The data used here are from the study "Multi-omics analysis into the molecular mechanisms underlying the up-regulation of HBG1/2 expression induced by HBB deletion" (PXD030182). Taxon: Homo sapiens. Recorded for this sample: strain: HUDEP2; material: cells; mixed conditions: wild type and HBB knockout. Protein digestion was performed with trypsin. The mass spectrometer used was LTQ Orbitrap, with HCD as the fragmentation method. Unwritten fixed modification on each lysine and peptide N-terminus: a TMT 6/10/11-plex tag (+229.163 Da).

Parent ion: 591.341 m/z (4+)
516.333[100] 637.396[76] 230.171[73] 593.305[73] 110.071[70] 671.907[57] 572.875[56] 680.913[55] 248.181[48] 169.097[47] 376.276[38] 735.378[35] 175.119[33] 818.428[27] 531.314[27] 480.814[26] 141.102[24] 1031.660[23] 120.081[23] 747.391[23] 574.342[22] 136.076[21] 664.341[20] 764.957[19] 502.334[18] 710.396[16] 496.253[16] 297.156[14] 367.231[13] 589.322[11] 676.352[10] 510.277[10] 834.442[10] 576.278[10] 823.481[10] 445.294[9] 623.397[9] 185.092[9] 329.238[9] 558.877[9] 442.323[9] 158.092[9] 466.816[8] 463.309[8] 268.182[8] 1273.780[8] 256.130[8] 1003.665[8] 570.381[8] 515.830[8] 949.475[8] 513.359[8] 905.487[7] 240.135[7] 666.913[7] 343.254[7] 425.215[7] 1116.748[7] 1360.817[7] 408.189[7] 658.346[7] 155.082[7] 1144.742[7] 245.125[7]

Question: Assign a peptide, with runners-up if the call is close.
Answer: VRPLPPAAIESPAVAAPAYSR
Conf.: very strong, 99%
Close rivals: none found

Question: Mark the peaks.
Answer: 175.119 (y1 +R), 425.215 (y3 +YS), 496.253 (y4 +A), 593.305 (y5 +P), 297.156 (y5++), 664.341 (y6 +A), 735.378 (y7 +A), 834.442 (y8 +V), 905.487 (y9 +A), 329.238 (b1 +V), 445.294 (b6++), 480.814 (b7++ +A), 1031.660 (b8 +A), 516.333 (b8++), 1144.742 (b9 +I), 572.875 (b9++), 1273.780 (b10 +E), 637.396 (b10++), 1360.817 (b11 +S), 680.913 (b11++), 764.957 (b13++ +PA), 158.092 (y1-NH3), 245.125 (y2-NH3), 408.189 (y3-NH3), 576.278 (y5-NH3), 671.907 (b11-H2O++), 1003.665 (a8), 1116.748 (a9), 141.102 (int. PA-CO), 169.097 (int. PA), 185.092 (int. SP), 240.135 (int. PAA), 256.130 (int. SPA), 136.076 (imm(Y)), 230.171 (cleaved tag)

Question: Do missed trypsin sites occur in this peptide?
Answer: Count: 0.